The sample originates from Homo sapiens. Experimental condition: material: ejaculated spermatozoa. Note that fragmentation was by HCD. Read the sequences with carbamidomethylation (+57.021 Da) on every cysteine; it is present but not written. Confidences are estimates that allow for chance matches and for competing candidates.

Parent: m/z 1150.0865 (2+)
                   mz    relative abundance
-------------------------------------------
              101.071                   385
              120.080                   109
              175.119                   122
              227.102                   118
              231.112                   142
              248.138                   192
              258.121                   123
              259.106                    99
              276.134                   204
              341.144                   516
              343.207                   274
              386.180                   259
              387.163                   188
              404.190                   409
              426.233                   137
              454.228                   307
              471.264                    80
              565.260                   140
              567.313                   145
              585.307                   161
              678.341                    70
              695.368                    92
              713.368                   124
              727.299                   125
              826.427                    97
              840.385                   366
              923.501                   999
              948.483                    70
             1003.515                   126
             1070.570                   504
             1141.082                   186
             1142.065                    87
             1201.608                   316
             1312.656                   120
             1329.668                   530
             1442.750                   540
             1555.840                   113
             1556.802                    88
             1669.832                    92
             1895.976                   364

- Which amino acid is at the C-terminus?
  R (arginine).

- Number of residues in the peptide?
  Peptide length = 19 residues.

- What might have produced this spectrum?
  QFQPENIIQMFPLQNQPAR, 99%

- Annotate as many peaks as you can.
  a(1) = 101.071, immonium F = 120.080, y(1) = 175.119, internal PE = 227.102, a(2) = 248.138, b(2)-H2O = 258.121, b(2)-NH3 = 259.106, b(2) = 276.134, internal PEN = 341.144, y(3) = 343.207, b(3)-H2O = 386.180, b(3)-NH3 = 387.163, b(3) = 404.190, internal PENI = 454.228, y(4) = 471.264, internal PENII = 567.313, y(5) = 585.307, internal PENIIQ = 695.368, y(6) = 713.368, b(6)-NH3 = 727.299, b(7)-NH3 = 840.385, y(8) = 923.501, y(16)++ = 948.483, y(17)-H2O++ = 1003.515, y(9) = 1070.570, precursor-H2O++ = 1141.082, y(10) = 1201.608, y(11) = 1329.668, y(12) = 1442.750, y(13) = 1555.840, y(16) = 1895.976

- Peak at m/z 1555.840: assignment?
  The ion y(13) gives the peak at m/z 1555.840; it corresponds to the last 13 residues (IIQMFPLQNQPAR), charge 1+.

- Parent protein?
  SUN domain-containing protein 5 (SUN5, Q8TC36), residues 315 to 333.

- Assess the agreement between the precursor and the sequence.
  +0.2 ppm, based on a calculated m/z of 1150.0862.

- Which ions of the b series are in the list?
  b2 and b3.